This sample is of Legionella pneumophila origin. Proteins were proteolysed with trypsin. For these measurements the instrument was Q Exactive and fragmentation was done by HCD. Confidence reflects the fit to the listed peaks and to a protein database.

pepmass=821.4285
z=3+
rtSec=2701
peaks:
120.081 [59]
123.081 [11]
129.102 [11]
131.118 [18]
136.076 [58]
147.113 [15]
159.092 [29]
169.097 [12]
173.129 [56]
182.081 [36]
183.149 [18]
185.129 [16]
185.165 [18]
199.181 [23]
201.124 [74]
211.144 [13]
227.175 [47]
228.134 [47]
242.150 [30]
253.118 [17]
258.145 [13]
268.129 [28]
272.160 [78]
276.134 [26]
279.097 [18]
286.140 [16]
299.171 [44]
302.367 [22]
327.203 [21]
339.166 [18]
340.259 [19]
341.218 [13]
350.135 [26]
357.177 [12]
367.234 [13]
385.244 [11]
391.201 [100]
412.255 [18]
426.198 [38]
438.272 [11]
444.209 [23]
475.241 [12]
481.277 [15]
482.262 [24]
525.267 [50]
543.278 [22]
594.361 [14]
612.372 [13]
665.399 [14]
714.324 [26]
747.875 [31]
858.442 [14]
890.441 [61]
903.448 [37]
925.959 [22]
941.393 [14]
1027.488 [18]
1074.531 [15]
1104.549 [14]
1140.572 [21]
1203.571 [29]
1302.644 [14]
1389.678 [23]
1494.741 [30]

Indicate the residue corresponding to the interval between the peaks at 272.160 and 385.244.
For a gap of 113.084, the match is leucine or isoleucine (L/I), with residue mass 113.084.

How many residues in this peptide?
23 amino acid residues.

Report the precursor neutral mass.
It is 2461.264 Da, since (m/z − 1.00728) × 3 gives that value.

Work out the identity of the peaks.
147.113	y1
391.201	y3
714.324	y6
1027.488	y9
1140.572	y10
1494.741	y13
747.875	y13++
890.441	y16++
925.959	y17++
201.124	b2
272.160	b3
385.244	b4
612.372	b6
129.102	y1-H2O
327.203	y3-CH4SO
858.442	y16-CH4SO++
367.234	b4-H2O
481.277	b5-H2O
482.262	b5-NH3
594.361	b6-H2O
665.399	b7-H2O
173.129	a2
268.129	internal PST-H2O
286.140	internal PST
299.171	internal ALN
341.218	internal LNL
357.177	internal APST
412.255	internal ALNL
159.092	W immonium

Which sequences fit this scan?
TVALNLAPSTPAWLEAIHADPM(+15.99)K
Conf.: 99%
Could also be: -